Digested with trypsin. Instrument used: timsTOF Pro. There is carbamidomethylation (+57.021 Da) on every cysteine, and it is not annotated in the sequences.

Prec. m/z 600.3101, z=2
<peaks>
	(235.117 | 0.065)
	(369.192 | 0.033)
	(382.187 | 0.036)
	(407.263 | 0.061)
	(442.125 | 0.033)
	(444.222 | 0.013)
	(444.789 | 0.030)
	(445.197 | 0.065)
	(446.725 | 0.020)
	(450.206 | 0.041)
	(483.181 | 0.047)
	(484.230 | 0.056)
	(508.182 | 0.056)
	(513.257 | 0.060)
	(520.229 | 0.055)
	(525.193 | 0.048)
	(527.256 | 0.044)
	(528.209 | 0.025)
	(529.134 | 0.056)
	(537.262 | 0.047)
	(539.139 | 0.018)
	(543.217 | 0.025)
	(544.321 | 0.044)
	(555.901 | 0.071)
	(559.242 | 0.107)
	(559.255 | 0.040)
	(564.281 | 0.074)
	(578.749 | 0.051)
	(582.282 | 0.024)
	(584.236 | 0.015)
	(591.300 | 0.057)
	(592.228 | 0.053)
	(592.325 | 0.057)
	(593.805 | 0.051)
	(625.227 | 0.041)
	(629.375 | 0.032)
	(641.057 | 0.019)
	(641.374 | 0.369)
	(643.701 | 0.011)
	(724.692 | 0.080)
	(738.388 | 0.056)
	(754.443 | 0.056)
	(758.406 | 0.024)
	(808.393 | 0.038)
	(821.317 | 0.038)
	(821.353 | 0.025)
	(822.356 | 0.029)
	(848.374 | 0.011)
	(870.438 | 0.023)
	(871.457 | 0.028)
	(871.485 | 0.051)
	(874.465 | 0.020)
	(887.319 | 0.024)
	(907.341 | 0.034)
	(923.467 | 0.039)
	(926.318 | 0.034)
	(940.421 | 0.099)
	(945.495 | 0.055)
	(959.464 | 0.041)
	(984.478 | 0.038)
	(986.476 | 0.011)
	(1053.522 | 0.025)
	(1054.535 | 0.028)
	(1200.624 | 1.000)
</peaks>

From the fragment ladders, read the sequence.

Converting the precursor at m/z 600.3101 (2+) to neutral mass gives 1198.606 Da.

y series, C-terminal residue first, counted from water plus a proton (19.018):
y? 407.263: +388.245 = unidentified residues
y? 544.321: +137.058 = H
y? 641.374: +97.053 = P
y? 870.438: +229.064 = a mass that would fit D + N
y? 984.478: +114.040 = N
MH+ exceeds the last y ion by 215.13, corresponding to a mass that would fit K + S

b series, reading in from the N-terminus, initial value a proton (1.007):
b? 444.222: +443.215 = unidentified residues
b? 559.242: +115.020 = D
b? 940.421: +381.179 = unidentified residues
b? 1053.522: +113.101 = L/I
Last b ion to whole peptide (MH+, less water): 128.08 = K

b 444.222 plus y 870.438 differs from the neutral mass plus two protons by 114.04 = N
b 940.421 plus y 407.263 differs from the neutral mass plus two protons by 147.06 = F

The steps fix {215.13}NNDPHFLK, where a mass stands for residues that they leave open. Mass does not tell L from I, so L stands for either.

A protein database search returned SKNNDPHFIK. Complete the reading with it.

215.13: SK, 215.127 by calculation
Calculated mass 1198.609 Da; observed 1198.606 Da.

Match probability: 99%
Interpreted peaks: 641.37 [y5], 559.24 [b5], 940.42 [b8], 407.26 [y3], 591.30 [parent-H2O++], 738.39 [y6-H2O], 484.23 [y8-NH3++], 527.26 [b9++], 544.32 [y4], 984.48 [y8], 382.19 [internal PHF], 1053.52 [b9], 870.44 [y7], 444.22 [b4]